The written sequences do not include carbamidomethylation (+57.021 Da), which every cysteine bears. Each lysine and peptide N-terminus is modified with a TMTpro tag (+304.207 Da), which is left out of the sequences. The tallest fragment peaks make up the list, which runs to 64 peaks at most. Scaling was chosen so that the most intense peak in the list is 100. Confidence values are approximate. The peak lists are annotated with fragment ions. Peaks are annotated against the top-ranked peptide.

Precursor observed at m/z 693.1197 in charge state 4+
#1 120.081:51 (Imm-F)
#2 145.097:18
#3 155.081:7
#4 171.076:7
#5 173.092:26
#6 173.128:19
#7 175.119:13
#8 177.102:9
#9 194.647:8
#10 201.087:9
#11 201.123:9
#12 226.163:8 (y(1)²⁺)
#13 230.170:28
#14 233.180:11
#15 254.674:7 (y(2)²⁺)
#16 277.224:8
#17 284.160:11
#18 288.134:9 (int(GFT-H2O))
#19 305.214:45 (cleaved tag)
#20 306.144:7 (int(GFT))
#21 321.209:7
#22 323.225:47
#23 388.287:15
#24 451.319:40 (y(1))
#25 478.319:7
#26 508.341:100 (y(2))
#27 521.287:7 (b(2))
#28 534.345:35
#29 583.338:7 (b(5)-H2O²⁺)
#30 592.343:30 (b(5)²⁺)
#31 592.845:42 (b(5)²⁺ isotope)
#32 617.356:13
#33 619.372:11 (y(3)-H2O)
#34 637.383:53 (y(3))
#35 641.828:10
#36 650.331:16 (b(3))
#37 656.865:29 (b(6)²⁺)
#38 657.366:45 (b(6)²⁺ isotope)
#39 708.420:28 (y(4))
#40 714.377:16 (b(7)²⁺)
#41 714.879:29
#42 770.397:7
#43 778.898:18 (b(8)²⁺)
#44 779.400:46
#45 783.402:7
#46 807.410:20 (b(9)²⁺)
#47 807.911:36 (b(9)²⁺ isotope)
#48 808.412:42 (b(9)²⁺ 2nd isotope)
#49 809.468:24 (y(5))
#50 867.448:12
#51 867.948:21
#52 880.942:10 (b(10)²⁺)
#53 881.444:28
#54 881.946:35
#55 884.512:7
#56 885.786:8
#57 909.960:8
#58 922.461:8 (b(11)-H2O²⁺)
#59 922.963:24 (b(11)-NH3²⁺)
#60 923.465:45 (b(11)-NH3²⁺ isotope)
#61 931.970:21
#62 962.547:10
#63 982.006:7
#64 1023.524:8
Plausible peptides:
- SEETKEN[Deamidated]EGFTVTAEGK: 0.98
Matched intensity: 58% | Cleavages seen: 13 of 16 | From protein: Complement C3 (C3, P01024) | Protein positions: 1321-1337 | Measured neutral mass: 2768.450 Da | Order not fixed by the main ion series: S1-E2, T4-K5, T11-V12

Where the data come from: Sample species: Homo sapiens. The peptides result from digestion with trypsin. Note that the data were acquired on Orbitrap Exploris 480 with HCD fragmentation.